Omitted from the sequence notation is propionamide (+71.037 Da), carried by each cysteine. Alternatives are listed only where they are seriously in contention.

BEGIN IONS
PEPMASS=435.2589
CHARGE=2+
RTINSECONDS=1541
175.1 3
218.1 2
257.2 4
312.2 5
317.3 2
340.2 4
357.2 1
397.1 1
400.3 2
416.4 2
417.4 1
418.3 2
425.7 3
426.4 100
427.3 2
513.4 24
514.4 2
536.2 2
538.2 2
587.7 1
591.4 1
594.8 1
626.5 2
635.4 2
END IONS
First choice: QDIPVVAK (very strong)
PTMs: none
Calculated monoisotopic mass: 868.5018 Da
Precursor mass error: +1.6 ppm
Bond coverage: 2 of 7
Residues the ladder does not order: Q1-D2, P4-K8
Peak assignments: 257.2 is y(5)++; 340.2 is b(3)-NH3; 426.4 is precursor-H2O++; 513.4 is y(5); 514.4 is y(5) isotope; 626.5 is y(6); 635.4 is b(6)-NH3

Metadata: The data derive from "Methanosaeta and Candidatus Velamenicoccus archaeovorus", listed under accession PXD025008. Experimental condition: run type: fraction series; organism: Methanosaeta and Candidatus Velamenicoccus archaeovorus (enrichment culture); material: cells; medium: methanogenic medium with limonene as carbon source; extract: 10 000 S pellet (10kS cells); fraction: gel slice 10. Digestion was done with trypsin. Setup: LTQ Orbitrap Velos, CID. Low-resolution MS/MS; allow 0.5 m/z on fragment masses.